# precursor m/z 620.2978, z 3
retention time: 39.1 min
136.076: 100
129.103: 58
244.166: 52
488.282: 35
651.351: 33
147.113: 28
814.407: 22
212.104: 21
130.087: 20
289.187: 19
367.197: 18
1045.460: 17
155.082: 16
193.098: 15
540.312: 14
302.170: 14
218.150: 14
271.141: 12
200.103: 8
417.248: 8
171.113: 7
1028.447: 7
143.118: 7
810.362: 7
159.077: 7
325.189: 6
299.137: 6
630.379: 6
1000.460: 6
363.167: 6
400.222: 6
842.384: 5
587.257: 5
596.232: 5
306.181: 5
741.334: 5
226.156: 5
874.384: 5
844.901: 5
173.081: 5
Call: [Carbamyl]-KWREDTGEYYAQAAK
Est. probability: 0.85
PTMs: carbamylation on the N-terminus
Elemental formula: C82H119N23O27
Monoisotopic mass: 1857.8646 Da
Matched intensity: 66%
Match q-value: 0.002
Taxon: Arabidopsis thaliana
Neutral mass: 1857.872 Da
Peaks accounted for: 147.113 (y1 +K), 218.150 (y2 +A), 289.187 (y3 +A), 417.248 (y4 +Q), 488.282 (y5 +A), 651.351 (y6 +Y), 814.407 (y7 +Y), 1000.460 (y9 +GE), 1045.460 (b8), 129.103 (y1-H2O), 130.087 (y1-NH3), 400.222 (y4-NH3), 741.334 (b5-NH3), 842.384 (b6-NH3), 1028.447 (b8-NH3), 159.077 (int. TG), 200.103 (int. AQ), 271.141 (int. AQA), 363.167 (int. YAQ), 587.257 (int. WRED), 136.076 (imm Y)

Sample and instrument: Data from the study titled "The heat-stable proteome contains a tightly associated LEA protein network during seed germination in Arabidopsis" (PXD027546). Biological source: Arabidopsis thaliana. Experimental condition: strain: Col-0; genotype: wild type; extract: heat-stable protein fraction. Enzyme: trypsin. MS/MS on Q Exactive HF, fragmentation by HCD.